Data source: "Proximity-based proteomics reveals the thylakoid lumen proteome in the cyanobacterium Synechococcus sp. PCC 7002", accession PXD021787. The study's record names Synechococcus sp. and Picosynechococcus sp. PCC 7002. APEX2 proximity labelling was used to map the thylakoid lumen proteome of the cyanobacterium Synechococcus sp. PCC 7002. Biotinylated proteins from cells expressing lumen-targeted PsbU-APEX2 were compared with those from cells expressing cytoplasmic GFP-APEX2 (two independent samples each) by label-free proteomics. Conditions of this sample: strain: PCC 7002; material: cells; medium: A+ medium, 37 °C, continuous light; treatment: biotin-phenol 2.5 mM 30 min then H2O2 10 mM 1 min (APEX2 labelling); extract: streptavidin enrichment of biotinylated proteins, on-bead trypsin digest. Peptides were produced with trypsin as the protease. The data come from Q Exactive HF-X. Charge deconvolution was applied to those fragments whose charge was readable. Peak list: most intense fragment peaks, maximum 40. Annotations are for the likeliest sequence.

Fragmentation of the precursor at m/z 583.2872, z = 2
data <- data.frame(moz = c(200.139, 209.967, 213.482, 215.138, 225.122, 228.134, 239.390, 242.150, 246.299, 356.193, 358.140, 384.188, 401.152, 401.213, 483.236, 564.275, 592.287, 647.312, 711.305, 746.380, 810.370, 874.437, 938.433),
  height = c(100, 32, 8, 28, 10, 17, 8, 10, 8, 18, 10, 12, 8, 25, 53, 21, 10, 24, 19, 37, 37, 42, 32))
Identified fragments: y3 (401.213), y4 (564.275), y5 (711.305), y6 (810.370), y7 (938.433), b2 (228.134), b3 (356.193), y3-17 (384.188), y5-64 (647.312), y6-64 (746.380), y7-64 (874.437), a2 (200.139), int LQ (242.150)
Best candidate: NLQVM[+15.9949]YPER [99%]
Elemental formula: C50H80N14O16S | Intensity explained: 69% | Observed mass: 1164.560 Da